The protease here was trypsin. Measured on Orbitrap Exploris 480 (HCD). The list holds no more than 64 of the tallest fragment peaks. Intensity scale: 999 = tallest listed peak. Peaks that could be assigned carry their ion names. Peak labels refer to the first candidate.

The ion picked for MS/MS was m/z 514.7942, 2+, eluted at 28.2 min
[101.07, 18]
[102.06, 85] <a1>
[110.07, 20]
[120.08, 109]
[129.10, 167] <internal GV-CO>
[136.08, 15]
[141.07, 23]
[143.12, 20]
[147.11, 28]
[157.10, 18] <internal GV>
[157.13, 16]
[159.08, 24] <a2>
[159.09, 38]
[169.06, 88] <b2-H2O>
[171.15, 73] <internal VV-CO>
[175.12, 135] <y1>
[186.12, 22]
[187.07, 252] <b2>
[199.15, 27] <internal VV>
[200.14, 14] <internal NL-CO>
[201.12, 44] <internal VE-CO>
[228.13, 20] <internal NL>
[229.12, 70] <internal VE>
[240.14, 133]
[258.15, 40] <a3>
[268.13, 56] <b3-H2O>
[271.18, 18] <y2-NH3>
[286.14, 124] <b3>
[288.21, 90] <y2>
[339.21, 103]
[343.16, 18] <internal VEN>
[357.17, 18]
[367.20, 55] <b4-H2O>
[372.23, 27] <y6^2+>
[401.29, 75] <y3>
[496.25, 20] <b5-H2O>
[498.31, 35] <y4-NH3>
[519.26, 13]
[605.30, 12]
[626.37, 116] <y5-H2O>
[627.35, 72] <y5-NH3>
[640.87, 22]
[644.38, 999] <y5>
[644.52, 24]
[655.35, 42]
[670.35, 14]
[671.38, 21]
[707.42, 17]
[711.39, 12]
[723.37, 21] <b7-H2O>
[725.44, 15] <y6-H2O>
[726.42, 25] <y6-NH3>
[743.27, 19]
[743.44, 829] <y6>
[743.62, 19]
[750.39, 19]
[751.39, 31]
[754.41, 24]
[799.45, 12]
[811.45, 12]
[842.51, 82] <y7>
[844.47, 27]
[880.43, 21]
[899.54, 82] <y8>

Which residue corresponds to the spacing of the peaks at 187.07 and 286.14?
The interval measures 99.07 and matches valine (V), residue mass 99.07.

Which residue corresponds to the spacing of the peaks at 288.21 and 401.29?
The two peaks differ by 113.08; this matches leucine or isoleucine (L/I), residue mass 113.08.

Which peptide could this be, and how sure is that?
{"EGVVENLLR": "99%"}

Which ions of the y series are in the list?
y1, y2, y3, y5, y6, y7 and y8.

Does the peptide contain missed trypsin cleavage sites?
There are none.

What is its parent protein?
Flagellar biosynthesis protein FlhF (SAMN02745219_01568, A0A1M6FVQ5, Desulfofundulus thermosubterraneus), residues 178 to 186.